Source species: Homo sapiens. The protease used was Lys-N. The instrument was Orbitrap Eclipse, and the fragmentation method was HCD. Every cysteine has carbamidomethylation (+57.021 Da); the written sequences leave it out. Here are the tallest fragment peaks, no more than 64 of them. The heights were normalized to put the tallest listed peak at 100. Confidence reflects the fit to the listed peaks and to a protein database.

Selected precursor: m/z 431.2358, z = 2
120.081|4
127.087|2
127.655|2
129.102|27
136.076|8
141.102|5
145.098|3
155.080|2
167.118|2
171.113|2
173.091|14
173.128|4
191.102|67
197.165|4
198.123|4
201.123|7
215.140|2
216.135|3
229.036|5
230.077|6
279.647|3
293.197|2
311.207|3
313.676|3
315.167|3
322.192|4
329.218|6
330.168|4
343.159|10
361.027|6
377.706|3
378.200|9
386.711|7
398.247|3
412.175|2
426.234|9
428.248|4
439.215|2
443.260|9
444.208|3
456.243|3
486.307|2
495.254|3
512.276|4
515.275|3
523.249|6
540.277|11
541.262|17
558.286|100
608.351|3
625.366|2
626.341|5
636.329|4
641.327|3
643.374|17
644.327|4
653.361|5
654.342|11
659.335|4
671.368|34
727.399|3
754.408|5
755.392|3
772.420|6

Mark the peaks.
mz,ion
191.102,y2 +TA
216.135,b2 +KS
329.218,b3 +L
443.260,b4 +N
558.286,b5 +D
279.647,b5^2+
671.368,b6 +I
772.420,b7 +T
386.711,b7^2+
173.091,y2-H2O
198.123,b2-H2O
311.207,b3-H2O
426.234,b4-NH3
540.277,b5-H2O
541.262,b5-NH3
653.361,b6-H2O
654.342,b6-NH3
754.408,b7-H2O
755.392,b7-NH3
377.706,b7-H2O^2+
378.200,b7-NH3^2+
643.374,a6
173.128,SL-CO internal
201.123,SL internal
215.140,IT internal
230.077,ND internal
315.167,SLN internal
343.159,LND internal
444.208,NDIT internal
456.243,LNDI internal

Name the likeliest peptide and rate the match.
KSLNDITA
Confidence: 99%

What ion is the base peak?
m/z 558.286 is assigned as b5, that is, the first 5 residues (KSLND), charge 1+.

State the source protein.
ATP synthase peripheral stalk subunit OSCP, mitochondrial (ATP5PO, P48047), residues 90 to 97.